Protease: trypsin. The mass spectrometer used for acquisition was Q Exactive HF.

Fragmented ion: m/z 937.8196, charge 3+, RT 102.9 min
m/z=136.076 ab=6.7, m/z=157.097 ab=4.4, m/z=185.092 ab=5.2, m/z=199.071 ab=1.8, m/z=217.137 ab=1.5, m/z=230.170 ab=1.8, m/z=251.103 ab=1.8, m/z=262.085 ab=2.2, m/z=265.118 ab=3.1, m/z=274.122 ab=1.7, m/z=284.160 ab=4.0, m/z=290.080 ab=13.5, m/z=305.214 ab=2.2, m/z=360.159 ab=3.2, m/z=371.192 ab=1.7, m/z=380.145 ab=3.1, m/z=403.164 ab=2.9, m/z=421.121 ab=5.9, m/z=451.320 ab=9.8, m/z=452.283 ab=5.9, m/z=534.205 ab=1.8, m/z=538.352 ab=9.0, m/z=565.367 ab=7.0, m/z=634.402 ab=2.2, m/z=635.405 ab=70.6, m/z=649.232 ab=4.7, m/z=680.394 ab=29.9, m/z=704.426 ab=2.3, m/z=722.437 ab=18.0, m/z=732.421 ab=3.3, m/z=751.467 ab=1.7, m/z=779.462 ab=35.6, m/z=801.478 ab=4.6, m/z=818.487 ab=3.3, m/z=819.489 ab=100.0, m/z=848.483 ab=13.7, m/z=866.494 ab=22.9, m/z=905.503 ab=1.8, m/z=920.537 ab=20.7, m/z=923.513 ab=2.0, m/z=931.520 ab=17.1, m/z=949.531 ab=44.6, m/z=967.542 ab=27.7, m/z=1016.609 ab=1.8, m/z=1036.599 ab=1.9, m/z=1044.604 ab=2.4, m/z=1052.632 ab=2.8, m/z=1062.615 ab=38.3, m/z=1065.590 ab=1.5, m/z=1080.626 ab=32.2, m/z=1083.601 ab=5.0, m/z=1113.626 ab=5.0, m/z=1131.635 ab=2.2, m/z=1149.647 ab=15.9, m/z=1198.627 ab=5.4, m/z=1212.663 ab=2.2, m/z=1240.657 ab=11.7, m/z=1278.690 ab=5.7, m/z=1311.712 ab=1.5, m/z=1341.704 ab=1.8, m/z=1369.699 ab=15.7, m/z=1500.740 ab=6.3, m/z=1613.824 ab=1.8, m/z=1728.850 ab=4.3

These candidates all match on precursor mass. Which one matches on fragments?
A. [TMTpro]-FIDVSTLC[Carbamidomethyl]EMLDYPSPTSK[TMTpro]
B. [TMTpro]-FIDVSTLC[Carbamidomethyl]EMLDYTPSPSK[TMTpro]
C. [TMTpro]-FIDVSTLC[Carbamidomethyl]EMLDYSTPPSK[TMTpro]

B; [TMTpro]-FIDVSTLC[Carbamidomethyl]EMLDYTPSPSK[TMTpro].

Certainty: confident, 99%
Annotation:
ion	m/z
y5+	819.489
y3+	635.405
b6-H2O+	949.531
b7-H2O+	1062.615
b4+	779.462
b7+	1080.626
b3+	680.394
b6+	967.542
b5+	866.494
y6+	920.537
y4+	722.437
b9+	1369.699
b5-H2O+	848.483
int. C[Carbamidomethyl]E	290.080
b8+	1240.657
y1+	451.320
y2+	538.352
b2+	565.367
immonium Y	136.076
b10+	1500.740
int. C[Carbamidomethyl]EM	421.121
b1+	452.283
y8+	1198.627
int. PS	185.092
y7+	1083.601
y5-H2O+	801.478
int. PS-CO	157.097
b12+	1728.850
int. MLD	360.159
int. DYT	380.145
int. YT	265.118
int. LC[Carbamidomethyl]E	403.164
a7+	1052.632
y4-H2O+	704.426
int. C[Carbamidomethyl]E-CO	262.085
a8+	1212.663
intact tag	305.214
a9+	1341.704
int. LC[Carbamidomethyl]EM	534.205
b11+	1613.824
int. LC[Carbamidomethyl]	274.122
a4+	751.467
y7-H2O+	1065.590
y9+	1311.712